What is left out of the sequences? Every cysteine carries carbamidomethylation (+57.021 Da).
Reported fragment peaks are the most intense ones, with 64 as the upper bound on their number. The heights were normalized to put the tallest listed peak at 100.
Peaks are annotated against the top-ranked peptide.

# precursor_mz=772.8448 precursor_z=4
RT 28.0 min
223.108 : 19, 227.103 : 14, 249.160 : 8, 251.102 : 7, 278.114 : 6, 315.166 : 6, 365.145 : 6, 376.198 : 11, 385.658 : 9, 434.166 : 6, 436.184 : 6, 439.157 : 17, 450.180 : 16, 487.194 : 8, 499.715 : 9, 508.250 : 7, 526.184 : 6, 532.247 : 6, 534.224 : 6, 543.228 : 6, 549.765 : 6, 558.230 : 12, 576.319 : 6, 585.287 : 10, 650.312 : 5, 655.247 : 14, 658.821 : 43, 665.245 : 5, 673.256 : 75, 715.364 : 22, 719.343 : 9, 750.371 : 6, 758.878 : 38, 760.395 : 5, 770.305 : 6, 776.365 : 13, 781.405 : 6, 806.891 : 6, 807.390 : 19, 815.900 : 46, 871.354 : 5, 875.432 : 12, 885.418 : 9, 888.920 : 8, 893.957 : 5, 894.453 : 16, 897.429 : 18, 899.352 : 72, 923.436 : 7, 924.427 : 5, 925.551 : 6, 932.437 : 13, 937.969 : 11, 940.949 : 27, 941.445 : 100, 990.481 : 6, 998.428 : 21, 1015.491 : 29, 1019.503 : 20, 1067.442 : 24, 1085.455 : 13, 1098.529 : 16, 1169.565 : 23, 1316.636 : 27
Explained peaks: no assignments
Putative IDs: unknown

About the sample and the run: The origin of the sample is Homo sapiens. Experimental condition: strain: HEK293T; material: cells; treatment: paclitaxel (mitotic arrest); time: mitosis; medium: DMEM with 10% fetal bovine serum; extract: anti-FLAG immunoprecipitation, in-gel digest. Protein cleavage by trypsin. Spectra were recorded on Q Exactive HF using HCD fragmentation.